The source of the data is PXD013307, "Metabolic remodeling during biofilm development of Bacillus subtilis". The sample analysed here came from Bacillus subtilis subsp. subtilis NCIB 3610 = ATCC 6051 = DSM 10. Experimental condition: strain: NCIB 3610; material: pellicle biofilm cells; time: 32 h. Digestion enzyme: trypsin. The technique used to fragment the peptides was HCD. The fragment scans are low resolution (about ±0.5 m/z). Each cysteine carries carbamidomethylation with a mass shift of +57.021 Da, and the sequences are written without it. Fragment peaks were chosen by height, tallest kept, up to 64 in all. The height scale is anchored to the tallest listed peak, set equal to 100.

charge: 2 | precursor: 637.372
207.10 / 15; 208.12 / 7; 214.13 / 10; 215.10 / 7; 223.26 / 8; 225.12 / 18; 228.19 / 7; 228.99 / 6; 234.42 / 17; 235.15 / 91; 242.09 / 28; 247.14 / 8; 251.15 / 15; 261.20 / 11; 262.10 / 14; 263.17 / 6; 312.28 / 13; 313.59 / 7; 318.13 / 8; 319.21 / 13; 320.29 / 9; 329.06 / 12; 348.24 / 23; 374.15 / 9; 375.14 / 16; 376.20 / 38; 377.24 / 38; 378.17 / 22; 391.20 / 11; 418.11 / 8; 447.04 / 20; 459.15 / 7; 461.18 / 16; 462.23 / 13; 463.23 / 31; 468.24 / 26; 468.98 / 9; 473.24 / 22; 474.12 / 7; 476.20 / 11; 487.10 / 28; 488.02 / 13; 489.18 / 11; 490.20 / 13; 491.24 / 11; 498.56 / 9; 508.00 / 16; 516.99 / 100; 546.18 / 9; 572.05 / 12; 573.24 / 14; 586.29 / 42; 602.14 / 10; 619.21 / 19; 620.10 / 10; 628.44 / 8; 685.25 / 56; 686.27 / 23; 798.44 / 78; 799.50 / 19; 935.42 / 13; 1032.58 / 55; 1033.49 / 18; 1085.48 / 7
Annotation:
329.06	y3 +PGR
487.10	y5 +GT
586.29	y6 +V
685.25	y7 +V
798.44	y8 +L
935.42	y9 +H
468.24	y9²⁺
1032.58	y10 +P
516.99	y10²⁺
242.09	b2 +IQ
476.20	b4 +PH
225.12	b2-NH3
459.15	b4-NH3
214.13	a2 or y2-H2O
628.44	precursor-H2O²⁺
686.27	y7 isotope
799.50	y8 isotope
1033.49	y10 isotope
Ranked matches:
* IQPHLVVGTPGR (99%)
Elemental formula: C57H96N18O15
Monoisotopic mass: 1272.7303 Da
Share of listed intensity explained: 44%
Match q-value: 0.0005
From protein: DEAD-box ATP-dependent RNA helicase CshB (cshB, P54475)
Precursor neutral mass: 1272.729 Da
Order taken from the database: I1-Q2, G8-T9, P10-R12